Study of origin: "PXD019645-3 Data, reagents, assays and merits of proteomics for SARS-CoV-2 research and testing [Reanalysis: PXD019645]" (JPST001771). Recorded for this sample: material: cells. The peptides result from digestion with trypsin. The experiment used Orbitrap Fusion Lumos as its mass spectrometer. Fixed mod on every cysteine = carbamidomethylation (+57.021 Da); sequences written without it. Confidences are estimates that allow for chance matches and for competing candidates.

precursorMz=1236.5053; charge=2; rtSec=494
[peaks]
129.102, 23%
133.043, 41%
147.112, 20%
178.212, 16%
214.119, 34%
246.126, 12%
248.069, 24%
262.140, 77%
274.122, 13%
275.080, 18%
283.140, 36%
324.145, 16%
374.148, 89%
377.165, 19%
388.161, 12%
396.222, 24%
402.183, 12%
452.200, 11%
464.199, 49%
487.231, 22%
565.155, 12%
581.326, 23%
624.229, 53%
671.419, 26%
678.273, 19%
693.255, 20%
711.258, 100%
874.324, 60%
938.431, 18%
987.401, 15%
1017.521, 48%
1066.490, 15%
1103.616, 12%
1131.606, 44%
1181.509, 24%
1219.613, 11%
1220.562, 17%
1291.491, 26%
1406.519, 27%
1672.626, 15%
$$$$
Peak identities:
711.258,y6
374.148,b3
262.140,y2
874.324,y7
624.229,y5
464.199,y4
133.043,Imm-C(cam)
214.119,b2
1406.519,y12
1291.491,y11
1181.509,b9
248.069,int. SC
129.102,y1-H2O
487.231,b4
147.112,y1
693.255,y6-H2O
377.165,y3
938.431,b7
275.080,int. NC
324.145,int. WH
1066.490,b8
987.401,y8
274.122,int. CI
246.126,int. CI-CO
388.161,int. NCI
402.183,int. CIQ
452.200,int. QWH
Interpretation: VNCIQWHQDSGCLYSCSDDK - 0.99
Modified residues: only the fixed ones; Elemental formula: C101H150N30O37S3; Backbone bonds with an ion: 14 of 19; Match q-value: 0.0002